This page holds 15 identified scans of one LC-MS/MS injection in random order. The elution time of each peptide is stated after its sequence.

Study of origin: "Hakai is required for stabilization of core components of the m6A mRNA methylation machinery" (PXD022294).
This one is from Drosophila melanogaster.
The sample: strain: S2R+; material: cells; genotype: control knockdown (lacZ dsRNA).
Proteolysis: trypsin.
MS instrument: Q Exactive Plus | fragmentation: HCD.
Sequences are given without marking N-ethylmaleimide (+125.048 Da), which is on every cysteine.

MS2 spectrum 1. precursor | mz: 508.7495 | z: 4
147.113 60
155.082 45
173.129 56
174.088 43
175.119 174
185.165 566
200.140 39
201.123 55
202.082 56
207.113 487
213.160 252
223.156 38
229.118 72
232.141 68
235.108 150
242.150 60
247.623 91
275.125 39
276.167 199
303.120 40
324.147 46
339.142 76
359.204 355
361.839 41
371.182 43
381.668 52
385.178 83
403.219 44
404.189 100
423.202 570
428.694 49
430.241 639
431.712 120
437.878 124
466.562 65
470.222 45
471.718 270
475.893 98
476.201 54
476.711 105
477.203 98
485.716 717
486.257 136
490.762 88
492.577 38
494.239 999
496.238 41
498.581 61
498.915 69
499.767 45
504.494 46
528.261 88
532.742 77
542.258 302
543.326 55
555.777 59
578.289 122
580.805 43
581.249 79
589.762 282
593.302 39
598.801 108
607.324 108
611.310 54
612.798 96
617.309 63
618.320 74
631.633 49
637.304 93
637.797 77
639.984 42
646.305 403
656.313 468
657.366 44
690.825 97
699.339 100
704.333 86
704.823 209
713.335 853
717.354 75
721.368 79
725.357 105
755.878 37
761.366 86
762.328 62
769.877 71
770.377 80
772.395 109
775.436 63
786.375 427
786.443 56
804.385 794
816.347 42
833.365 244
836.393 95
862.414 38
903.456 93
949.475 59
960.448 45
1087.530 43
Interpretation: NSHHSQAAHILDNLAM[Oxidation]TR 99%
Assignments:
174.088  a2
175.119  y1
201.123  internal LD-CO
202.082  b2
229.118  internal LD
247.623  y4^2
275.125  internal HH
276.167  y2
324.147  b9^3
339.142  b3
359.204  y3-CH4SO
361.839  b10^3
381.668  b7^2
423.202  y3
430.241  y4-CH4SO
437.878  b12^3
475.893  b13^3
476.201  b4
476.711  b9-H2O^2
477.203  b9-NH3^2
485.716  b9^2
494.239  y4
504.494  prec-NH3^4
542.258  b10^2
543.326  y5-CH4SO
598.801  b11^2
607.324  y5
639.984  y17^3
656.313  b12^2
657.366  y6-CH4SO
704.333  y6-NH3
704.823  b13-NH3^2
713.335  b13^2
721.368  y6
761.366  b14-NH3^2
762.328  b7
769.877  b14^2
770.377  y14-NH3^2
772.395  y7-CH4SO
816.347  b8-NH3
833.365  b8
836.393  y7
949.475  y8
RT: 90.3 min

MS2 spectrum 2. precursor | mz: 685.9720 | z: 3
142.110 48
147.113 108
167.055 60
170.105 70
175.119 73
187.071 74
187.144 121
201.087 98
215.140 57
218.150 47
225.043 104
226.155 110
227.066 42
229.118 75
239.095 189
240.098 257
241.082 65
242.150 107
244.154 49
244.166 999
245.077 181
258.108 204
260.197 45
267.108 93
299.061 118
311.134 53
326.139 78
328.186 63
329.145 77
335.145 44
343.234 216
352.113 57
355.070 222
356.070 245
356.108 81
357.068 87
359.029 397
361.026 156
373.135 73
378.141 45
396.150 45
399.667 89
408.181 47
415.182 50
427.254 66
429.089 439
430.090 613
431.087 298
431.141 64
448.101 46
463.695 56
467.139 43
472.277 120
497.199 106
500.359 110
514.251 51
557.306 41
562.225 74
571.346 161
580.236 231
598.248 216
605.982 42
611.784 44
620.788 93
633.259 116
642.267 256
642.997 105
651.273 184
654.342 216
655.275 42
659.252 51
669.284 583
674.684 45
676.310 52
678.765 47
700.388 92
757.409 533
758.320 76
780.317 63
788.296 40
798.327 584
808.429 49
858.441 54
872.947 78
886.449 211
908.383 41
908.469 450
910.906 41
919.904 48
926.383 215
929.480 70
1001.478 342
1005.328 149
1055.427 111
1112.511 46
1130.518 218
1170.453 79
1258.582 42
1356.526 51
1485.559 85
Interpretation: HEETTAEQEDEGEVEVPK 99%
Assignments:
147.113  y1
187.071  internal EG
201.087  internal AE
226.155  y2-H2O
227.066  internal ED-H2O
229.118  internal EV
240.098  b4-H2O^2
244.166  y2
245.077  internal ED
258.108  internal EQ
267.108  b2
311.134  internal AEQ-H2O
326.139  b6-H2O^2
328.186  internal VEV
329.145  internal AEQ
335.145  b6^2
343.234  y3
373.135  internal QED
378.141  b3-H2O
396.150  b3
399.667  b7^2
415.182  internal EGEV
431.141  internal EDEG
463.695  b8^2
472.277  y4
497.199  b4
571.346  y5
580.236  b5-H2O
598.248  b5
620.788  y11-H2O^2
651.273  b6-H2O
669.284  b6
678.765  b12^2
700.388  y6
757.409  y7
780.317  b7-H2O
798.327  b7
886.449  y8
926.383  b8
1001.478  y9
1055.427  b9
1112.511  y10-H2O
1130.518  y10
1170.453  b10
1258.582  y11
1356.526  b12
1485.559  b13
RT: 70.0 min

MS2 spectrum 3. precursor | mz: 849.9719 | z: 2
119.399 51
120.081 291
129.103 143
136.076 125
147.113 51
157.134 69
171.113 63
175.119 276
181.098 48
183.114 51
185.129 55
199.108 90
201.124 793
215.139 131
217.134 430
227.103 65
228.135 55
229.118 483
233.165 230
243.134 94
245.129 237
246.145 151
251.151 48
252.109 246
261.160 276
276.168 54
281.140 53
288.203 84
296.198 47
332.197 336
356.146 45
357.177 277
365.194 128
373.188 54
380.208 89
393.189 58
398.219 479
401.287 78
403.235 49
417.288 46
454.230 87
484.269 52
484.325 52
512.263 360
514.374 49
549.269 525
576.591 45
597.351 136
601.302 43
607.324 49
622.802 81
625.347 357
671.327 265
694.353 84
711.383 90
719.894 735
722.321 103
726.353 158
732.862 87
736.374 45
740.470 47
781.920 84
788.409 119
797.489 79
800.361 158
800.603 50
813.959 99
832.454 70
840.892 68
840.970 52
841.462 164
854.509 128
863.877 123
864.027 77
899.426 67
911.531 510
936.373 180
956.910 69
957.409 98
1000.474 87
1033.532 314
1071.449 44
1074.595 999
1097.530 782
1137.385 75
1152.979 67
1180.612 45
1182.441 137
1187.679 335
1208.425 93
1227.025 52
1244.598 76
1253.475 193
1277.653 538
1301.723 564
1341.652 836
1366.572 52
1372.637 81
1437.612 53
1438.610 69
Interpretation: FLHNIYGGGPEIILR 99%
Assignments:
120.081  immonium F
136.076  immonium Y
175.119  y1
233.165  a2
261.160  b2
288.203  y2
365.194  internal LHN
380.208  b3-H2O
398.219  b3
401.287  y3
484.269  a4
512.263  b4
514.374  y4
597.351  a5
625.347  b5
711.383  y13-NH3^2
719.894  y13^2
740.470  y6
788.409  b6
797.489  y7
840.970  prec-H2O^2
841.462  prec-NH3^2
854.509  y8
911.531  y9
1074.595  y10
1187.679  y11
1301.723  y12
Probably mixed in: DLQPFPTVESM[Oxidation]VYR (2+, m/z 849.41): b2 229.118, b3 357.177, b4 454.230, b5 601.302, y6 800.361, y7 899.426, y8 1000.474, y9 1097.530, y10 1244.598, y11 1341.652
RT: 158.1 min

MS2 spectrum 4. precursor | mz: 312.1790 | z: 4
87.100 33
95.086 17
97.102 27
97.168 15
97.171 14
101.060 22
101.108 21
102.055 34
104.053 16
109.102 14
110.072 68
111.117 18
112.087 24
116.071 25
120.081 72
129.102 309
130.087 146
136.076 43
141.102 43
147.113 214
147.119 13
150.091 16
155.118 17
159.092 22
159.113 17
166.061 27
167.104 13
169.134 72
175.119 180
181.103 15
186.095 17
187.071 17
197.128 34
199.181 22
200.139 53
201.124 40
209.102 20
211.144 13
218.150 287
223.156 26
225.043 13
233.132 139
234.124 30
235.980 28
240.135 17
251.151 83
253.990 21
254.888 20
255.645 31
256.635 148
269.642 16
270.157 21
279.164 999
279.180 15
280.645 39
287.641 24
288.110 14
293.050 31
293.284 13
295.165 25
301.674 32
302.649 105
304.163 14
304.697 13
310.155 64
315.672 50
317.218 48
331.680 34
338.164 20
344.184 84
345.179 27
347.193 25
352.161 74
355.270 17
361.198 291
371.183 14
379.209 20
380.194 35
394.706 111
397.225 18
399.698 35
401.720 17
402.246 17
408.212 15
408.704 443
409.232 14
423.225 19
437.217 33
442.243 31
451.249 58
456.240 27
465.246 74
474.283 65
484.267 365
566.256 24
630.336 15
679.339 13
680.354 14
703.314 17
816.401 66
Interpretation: LHELHGELVAK 99%
Assignments:
101.108  immonium K
102.055  immonium E
110.072  immonium H
129.102  y1-H2O
130.087  y1-NH3
147.113  y1
159.113  y3^2
200.139  y2-H2O
201.124  y2-NH3
218.150  y2
223.156  a2
251.151  b2
315.672  b5^2
317.218  y3
344.184  b6^2
380.194  b3
399.698  b7-H2O^2
408.704  b7^2
437.217  internal ELHG
456.240  b8-H2O^2
465.246  b8^2
630.336  b5
816.401  b7
RT: 55.9 min

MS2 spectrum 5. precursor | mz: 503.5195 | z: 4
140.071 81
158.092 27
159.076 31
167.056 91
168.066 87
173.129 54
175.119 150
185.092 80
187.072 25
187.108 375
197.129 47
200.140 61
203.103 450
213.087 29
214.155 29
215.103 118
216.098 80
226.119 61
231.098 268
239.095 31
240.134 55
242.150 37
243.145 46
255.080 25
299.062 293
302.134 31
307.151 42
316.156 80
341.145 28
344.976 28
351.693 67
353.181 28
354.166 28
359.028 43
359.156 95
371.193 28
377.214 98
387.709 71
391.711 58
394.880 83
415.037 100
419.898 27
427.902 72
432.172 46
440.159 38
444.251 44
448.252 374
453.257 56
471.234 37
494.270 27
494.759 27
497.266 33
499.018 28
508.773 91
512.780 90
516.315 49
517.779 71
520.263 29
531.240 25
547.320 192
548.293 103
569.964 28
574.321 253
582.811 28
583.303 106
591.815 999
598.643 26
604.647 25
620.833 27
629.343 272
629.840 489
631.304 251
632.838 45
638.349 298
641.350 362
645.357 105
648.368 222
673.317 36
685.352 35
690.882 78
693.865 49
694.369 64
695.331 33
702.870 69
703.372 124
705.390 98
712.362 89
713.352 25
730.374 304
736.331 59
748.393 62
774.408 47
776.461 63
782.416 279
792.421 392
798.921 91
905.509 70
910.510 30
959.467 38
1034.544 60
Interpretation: AKSQTDVVSANKHEEVLR 99%
Assignments:
158.092  y1-NH3
175.119  y1
200.140  b2
307.151  b6-H2O^2
316.156  b6^2
391.711  y6^2
394.880  y10^3
427.902  y11^3
432.172  internal SQTD
499.018  prec-H2O^4
512.780  y8^2
516.315  y4
548.293  y9^2
582.811  y10-H2O^2
583.303  y10-NH3^2
591.815  y10^2
604.647  y16^3
631.304  b6
632.838  y11-NH3^2
641.350  y11^2
645.357  y5
690.882  y12^2
712.362  b7-H2O
713.352  b7-NH3
730.374  b7
782.416  y6
798.921  y14^2
910.510  y7
Probably mixed in: TEQLEEKTVATTR (3+, m/z 502.60): b2 231.098, b3 359.156, y3 377.214, y4 448.252, y5 547.320, y6 648.368, y7 776.461, y8 905.509, b8 959.467, y9 1034.544
RT: 52.2 min

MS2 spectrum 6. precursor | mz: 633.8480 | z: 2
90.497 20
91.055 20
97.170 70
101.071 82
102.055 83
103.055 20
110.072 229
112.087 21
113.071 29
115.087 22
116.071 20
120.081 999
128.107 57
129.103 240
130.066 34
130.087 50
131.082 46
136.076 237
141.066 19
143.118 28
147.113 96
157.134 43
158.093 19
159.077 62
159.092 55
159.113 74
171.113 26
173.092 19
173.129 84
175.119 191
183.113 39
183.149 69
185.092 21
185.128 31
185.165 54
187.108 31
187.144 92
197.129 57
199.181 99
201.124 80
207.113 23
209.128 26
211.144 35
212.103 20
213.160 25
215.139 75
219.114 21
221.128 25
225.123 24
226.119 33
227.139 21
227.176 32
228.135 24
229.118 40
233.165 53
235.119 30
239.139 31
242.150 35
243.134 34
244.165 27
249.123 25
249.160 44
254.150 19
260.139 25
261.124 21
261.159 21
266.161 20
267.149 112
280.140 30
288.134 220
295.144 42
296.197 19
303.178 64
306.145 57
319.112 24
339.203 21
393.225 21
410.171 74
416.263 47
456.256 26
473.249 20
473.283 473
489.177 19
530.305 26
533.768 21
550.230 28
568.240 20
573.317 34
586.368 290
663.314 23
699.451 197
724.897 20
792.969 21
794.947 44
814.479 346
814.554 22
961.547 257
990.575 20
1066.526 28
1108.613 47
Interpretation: GTFFDLIGLQR 99%
Assignments:
101.071  immonium Q
112.087  immonium R-NH3
120.081  immonium F
131.082  a2
141.066  b2-H2O
143.118  internal IG-CO
158.093  y1-NH3
159.077  b2
171.113  internal IG
175.119  y1
199.181  internal LI-CO
201.124  internal DL-CO
221.128  internal TF-CO
227.176  internal LI
229.118  internal DL
242.150  internal LQ
249.123  internal TF
267.149  internal FF-CO
288.134  b3-H2O
295.144  internal FF
303.178  y2
306.145  b3
410.171  internal FFD
416.263  y3
456.256  y4-NH3
473.283  y4
550.230  b5-H2O
568.240  b5
586.368  y5
663.314  b6-H2O
699.451  y6
814.479  y7
961.547  y8
1108.613  y9
RT: 211.0 min

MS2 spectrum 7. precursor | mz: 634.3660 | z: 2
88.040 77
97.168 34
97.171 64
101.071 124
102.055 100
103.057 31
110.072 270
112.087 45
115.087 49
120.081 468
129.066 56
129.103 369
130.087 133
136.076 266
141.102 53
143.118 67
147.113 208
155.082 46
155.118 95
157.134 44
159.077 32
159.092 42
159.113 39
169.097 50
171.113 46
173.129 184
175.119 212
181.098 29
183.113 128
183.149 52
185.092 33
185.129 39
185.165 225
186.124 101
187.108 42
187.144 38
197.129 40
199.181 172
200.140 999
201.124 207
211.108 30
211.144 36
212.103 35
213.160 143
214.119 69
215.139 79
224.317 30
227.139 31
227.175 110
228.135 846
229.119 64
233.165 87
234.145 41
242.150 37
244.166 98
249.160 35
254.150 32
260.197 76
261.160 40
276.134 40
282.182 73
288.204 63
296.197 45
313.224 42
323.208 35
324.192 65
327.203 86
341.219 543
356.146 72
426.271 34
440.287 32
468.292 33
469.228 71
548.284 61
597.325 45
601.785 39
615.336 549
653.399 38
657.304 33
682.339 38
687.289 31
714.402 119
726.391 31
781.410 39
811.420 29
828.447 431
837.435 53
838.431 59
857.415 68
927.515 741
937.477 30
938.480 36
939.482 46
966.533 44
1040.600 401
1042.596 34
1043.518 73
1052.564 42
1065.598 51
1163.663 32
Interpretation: NLIVNVPEEIK 99%
Assignments:
102.055  immonium E
129.103  y1-H2O
130.087  y1-NH3
147.113  y1
185.165  internal IV-CO
186.124  internal VN-CO
197.129  internal VP
199.181  internal LI-CO
200.140  a2
211.108  b2-NH3
213.160  internal IV
214.119  internal VN
227.175  internal LI
228.135  b2
260.197  y2
313.224  a3
323.208  b3-H2O
324.192  b3-NH3
327.203  internal IVN
341.219  b3
356.146  internal PEE
426.271  internal IVNV
440.287  b4
469.228  internal PEEI
597.325  y5-H2O
615.336  y5
653.399  b6
714.402  y6
811.420  y7-NH3
828.447  y7
927.515  y8
1040.600  y9
RT: 143.7 min

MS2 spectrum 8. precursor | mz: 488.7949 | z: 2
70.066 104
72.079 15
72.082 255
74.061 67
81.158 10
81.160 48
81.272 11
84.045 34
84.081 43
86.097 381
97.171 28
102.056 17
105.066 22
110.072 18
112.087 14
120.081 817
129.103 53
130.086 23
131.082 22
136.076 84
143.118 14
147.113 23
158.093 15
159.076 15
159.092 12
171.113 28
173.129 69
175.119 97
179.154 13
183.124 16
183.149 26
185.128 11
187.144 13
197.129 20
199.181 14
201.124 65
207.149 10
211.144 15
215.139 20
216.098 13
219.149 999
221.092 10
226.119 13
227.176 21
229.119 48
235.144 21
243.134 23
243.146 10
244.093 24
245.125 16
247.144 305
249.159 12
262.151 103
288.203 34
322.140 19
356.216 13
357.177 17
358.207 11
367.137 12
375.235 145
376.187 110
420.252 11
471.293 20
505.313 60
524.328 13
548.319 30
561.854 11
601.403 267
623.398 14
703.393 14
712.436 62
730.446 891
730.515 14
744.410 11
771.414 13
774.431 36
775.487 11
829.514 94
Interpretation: FVELLLSR 99%
Assignments:
72.082  immonium V
84.045  immonium E-H2O
86.097  immonium L/I
102.056  immonium E
112.087  immonium R-NH3
120.081  immonium F
158.093  y1-NH3
173.129  internal LS-CO
175.119  y1
199.181  internal LL-CO
201.124  internal LS
215.139  internal EL-CO
219.149  a2
227.176  internal LL
229.119  internal VE
243.134  internal EL
245.125  y2-NH3
247.144  b2
262.151  y2
356.216  internal ELL
358.207  y3-NH3
375.235  y3
376.187  b3
471.293  y4-NH3
601.403  y5
712.436  y6-H2O
730.446  y6
829.514  y7
RT: 149.8 min

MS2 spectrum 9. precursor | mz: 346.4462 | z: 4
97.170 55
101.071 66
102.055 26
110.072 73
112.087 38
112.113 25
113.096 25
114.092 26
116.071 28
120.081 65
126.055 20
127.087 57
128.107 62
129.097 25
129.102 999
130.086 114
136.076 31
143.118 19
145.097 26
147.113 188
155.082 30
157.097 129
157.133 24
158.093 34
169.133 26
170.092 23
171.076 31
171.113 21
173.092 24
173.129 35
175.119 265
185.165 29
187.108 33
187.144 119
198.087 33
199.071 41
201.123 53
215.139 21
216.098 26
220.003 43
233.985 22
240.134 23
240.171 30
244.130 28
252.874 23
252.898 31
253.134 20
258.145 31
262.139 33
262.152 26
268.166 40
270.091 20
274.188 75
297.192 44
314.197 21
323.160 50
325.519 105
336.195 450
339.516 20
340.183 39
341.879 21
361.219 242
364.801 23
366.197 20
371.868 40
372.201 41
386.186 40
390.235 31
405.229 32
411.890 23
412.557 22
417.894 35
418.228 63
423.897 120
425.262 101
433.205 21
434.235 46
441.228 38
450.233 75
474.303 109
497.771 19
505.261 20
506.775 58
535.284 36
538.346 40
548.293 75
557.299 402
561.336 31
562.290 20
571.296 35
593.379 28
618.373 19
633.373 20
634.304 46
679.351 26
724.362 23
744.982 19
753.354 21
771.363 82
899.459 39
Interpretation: IGVTLKHEDKDK 99%
Assignments:
102.055  immonium E
110.072  immonium H
129.102  y1-H2O
130.086  y1-NH3
143.118  a2
147.113  y1
171.113  b2
187.108  y3-NH3^2
240.134  internal GVT-H2O
244.130  y2-H2O
253.134  y4^2
258.145  internal GVT
262.139  y2
371.868  y9^3
372.201  y9^3 13C
386.186  y6^2
390.235  y3
423.897  y11^3
441.228  y7-H2O^2
450.233  y7^2
497.771  y8-H2O^2
505.261  y4
506.775  y8^2
548.293  y9-H2O^2
557.299  y9^2
634.304  y5
753.354  y6-H2O
771.363  y6
899.459  y7
RT: 31.3 min

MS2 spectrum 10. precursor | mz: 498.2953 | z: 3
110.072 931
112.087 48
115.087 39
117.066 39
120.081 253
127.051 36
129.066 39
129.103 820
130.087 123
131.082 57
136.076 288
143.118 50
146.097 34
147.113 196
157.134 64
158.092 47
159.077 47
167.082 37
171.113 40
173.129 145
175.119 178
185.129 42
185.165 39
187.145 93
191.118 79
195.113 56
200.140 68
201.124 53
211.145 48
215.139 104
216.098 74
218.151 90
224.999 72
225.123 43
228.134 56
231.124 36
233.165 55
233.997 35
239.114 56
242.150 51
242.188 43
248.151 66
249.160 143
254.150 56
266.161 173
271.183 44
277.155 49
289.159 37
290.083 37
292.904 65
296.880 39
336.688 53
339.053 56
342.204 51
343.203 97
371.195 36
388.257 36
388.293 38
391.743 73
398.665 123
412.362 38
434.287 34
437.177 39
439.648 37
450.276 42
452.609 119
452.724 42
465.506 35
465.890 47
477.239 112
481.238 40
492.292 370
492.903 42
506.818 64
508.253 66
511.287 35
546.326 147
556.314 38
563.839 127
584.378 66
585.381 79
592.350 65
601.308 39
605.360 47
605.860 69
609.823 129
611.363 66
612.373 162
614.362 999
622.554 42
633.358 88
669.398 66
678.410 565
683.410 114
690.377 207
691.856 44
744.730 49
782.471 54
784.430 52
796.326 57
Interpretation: HKTNLASISLRPR 99%
Assignments:
110.072  immonium H
112.087  immonium R-NH3
158.092  y1-NH3
175.119  y1
248.151  b2-H2O
266.161  b2
271.183  y4^2
289.159  b5-NH3^2
450.276  y8^2
452.609  y12^3
492.292  prec-H2O^3
506.818  y9^2
563.839  y10^2
605.360  y11-H2O^2
605.860  y11-H2O^2 13C
611.363  b11^2
614.362  y11^2
669.398  y12-H2O^2
678.410  y12^2
RT: 67.2 min

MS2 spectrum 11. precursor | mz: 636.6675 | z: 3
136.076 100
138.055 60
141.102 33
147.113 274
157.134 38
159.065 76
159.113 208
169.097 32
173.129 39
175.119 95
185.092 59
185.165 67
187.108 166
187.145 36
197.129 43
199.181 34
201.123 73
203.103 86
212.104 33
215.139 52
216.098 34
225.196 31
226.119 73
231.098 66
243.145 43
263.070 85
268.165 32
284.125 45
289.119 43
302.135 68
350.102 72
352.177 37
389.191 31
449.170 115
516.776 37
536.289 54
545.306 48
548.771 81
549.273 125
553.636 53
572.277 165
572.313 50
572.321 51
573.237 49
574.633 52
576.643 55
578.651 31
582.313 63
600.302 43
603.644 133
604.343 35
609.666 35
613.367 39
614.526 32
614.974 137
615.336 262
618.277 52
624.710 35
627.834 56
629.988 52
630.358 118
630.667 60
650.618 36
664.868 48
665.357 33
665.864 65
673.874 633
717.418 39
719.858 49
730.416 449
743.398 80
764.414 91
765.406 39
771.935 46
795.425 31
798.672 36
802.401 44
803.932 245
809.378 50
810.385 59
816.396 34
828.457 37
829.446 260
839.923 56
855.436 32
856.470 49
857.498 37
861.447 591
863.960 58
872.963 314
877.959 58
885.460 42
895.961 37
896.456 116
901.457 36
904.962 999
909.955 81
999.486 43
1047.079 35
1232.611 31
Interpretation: VSDM[Oxidation]ISGLRESISQNKK 99%
Assignments:
147.113  y1
159.113  a2
169.097  b2-H2O
173.129  internal IS-CO
187.108  b2
201.123  internal IS
216.098  internal SQ
243.145  internal NK
263.070  internal DM[Oxidation]
284.125  b3-H2O
302.135  b3
350.102  internal SDM[Oxidation]
449.170  b4
536.289  y14^3
545.306  y9^2
574.633  y15^3
603.644  y16^3
604.343  y5
615.336  prec-CH4SO^3
630.358  y11^2
630.667  prec-H2O^3
664.868  y12-H2O^2
665.357  y12-NH3^2
673.874  y12^2
730.416  y13^2
771.935  y14-CH4SO^2
795.425  y14-NH3^2
803.932  y14^2
829.446  y15-CH4SO^2
861.447  y15^2
872.963  y16-CH4SO^2
895.961  y16-H2O^2
896.456  y16-NH3^2
904.962  y16^2
RT: 84.9 min

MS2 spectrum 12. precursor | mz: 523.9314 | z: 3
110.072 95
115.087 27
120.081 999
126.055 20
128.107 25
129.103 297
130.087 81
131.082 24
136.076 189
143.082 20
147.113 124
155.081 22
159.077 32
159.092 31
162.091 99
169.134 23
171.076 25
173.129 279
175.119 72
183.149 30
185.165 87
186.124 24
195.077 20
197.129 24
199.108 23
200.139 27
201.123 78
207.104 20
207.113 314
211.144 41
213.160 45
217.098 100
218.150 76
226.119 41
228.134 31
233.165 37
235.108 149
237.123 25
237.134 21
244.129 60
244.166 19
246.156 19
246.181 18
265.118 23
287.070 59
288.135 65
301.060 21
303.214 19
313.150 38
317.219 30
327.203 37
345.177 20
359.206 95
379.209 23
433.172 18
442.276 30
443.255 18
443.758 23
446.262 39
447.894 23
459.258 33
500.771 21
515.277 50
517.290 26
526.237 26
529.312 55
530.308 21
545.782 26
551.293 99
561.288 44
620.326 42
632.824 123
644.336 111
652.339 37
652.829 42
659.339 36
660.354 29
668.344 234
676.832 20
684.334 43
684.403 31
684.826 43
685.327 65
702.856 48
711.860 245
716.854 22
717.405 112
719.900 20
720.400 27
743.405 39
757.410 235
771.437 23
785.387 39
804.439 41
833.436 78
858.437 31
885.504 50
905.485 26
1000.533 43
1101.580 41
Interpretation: FSAYTDKPVDEVAK 99%
Assignments:
120.081  immonium F
129.103  y1-H2O
130.087  y1-NH3
131.082  internal SA-CO
136.076  immonium Y
147.113  y1
159.077  internal SA
169.134  internal PV-CO
197.129  internal PV
200.139  y2-H2O
201.123  y2-NH3
207.113  a2
217.098  b2-H2O
218.150  y2
235.108  b2
237.123  internal YT-CO
265.118  internal YT
288.135  b3-H2O
317.219  y3
345.177  internal TDK
379.209  y7^2
443.255  y8^2
446.262  y4
500.771  y9^2
551.293  y10^2
561.288  y5
632.824  y11^2
659.339  y12-H2O^2
660.354  y6
668.344  y12^2
702.856  y13-H2O^2
711.860  y13^2
757.410  y7
885.504  y8
1000.533  y9
1101.580  y10
Probably mixed in: AATSPALFNR (2+, m/z 524.28): b2 143.082, y1 175.119, b3 244.129, y6 717.405, y7 804.439, y8 905.485
RT: 86.3 min

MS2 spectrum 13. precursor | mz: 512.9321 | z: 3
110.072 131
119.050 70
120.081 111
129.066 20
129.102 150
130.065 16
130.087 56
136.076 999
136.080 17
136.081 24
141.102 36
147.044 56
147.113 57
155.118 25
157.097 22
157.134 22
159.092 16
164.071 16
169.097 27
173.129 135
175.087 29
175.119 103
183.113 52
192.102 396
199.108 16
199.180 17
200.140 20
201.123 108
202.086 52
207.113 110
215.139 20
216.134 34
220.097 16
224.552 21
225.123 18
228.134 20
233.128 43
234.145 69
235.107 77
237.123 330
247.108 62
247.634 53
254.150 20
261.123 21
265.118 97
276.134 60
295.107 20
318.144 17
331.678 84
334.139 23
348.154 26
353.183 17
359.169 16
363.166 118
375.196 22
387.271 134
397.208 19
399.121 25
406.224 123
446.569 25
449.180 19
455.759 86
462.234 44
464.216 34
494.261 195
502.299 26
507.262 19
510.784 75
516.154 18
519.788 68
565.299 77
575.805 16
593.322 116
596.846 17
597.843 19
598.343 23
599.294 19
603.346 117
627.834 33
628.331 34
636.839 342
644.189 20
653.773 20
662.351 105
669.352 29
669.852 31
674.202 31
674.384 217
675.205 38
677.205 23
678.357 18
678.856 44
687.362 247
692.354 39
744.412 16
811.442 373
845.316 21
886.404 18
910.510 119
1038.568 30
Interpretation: YTSFQVHATDIVR 99%
Assignments:
110.072  immonium H
120.081  immonium F
136.076  immonium Y
175.119  y1
200.140  internal QV-CO
207.113  internal SF-CO
228.134  internal QV
235.107  internal SF
237.123  a2
247.108  b2-H2O
265.118  b2
276.134  internal FQ
334.139  b3-H2O
363.166  internal SFQ
387.271  y3
406.224  y7^2
455.759  y8^2
462.234  internal SFQV
464.216  internal TSFQ
502.299  y4
510.784  y9-H2O^2
519.788  y9^2
593.322  y10^2
603.346  y5
627.834  y11-H2O^2
628.331  y11-NH3^2
636.839  y11^2
674.384  y6
678.357  y12-H2O^2
678.856  y12-NH3^2
687.362  y12^2
811.442  y7
910.510  y8
1038.568  y9
RT: 112.3 min

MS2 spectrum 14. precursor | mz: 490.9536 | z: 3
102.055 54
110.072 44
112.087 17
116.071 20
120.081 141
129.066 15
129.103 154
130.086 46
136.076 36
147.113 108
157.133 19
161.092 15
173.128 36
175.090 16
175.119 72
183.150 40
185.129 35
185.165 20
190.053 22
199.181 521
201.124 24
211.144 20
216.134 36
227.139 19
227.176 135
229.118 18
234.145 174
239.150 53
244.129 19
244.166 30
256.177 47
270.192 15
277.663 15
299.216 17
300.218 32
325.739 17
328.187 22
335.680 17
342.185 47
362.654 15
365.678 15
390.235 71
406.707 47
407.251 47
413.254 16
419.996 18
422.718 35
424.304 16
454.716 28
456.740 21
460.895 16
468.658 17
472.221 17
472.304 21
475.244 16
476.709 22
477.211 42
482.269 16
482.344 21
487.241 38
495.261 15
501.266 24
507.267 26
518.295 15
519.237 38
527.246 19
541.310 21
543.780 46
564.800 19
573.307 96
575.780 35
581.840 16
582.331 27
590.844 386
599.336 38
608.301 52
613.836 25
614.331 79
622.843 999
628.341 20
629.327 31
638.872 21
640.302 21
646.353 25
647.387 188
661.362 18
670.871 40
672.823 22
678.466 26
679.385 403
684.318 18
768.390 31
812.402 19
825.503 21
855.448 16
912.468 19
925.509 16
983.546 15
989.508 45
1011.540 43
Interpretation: LLVRPVM[Oxidation]QQGVSK 99%
Assignments:
112.087  immonium R-NH3
129.103  y1-H2O
130.086  y1-NH3
147.113  y1
199.181  a2
216.134  y2-H2O
227.176  b2
234.145  y2
244.129  internal GVS
256.177  internal VR
390.235  y4
413.254  b7^2
472.221  internal PVM[Oxidation]Q
482.344  b4
495.261  y9^2
501.266  y5-NH3
518.295  y5
541.310  b9^2
564.800  y10-NH3^2
573.307  y10^2
590.844  y11-CH4SO^2
613.836  y11-H2O^2
614.331  y11-NH3^2
622.843  y11^2
628.341  y6-H2O
629.327  y6-NH3
646.353  y6
647.387  y12-CH4SO^2
670.871  y12-NH3^2
678.466  b6
679.385  y12^2
825.503  b7
925.509  y9-CH4SO
989.508  y9
RT: 70.8 min

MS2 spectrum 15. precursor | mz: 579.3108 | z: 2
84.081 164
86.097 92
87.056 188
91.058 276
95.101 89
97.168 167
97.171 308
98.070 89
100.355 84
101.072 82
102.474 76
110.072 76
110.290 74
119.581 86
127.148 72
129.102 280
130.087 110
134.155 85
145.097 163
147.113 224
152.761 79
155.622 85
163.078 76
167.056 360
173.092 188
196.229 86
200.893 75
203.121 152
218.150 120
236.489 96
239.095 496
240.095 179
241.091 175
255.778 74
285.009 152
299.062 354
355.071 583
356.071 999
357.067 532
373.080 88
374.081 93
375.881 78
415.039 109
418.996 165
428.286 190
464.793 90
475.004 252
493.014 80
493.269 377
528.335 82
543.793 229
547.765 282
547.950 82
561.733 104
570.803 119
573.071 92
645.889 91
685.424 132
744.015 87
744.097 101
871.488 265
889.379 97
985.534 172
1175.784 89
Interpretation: ATNGEEKPLAK 99%
Assignments:
84.081  immonium K-NH3
86.097  immonium L/I
87.056  immonium N
129.102  y1-H2O
130.087  y1-NH3
145.097  a2
147.113  y1
173.092  b2
218.150  y2
428.286  y4
493.269  y9^2
543.793  y10^2
570.803  prec-NH3^2
685.424  y6
871.488  y8
985.534  y9
RT: 17.1 min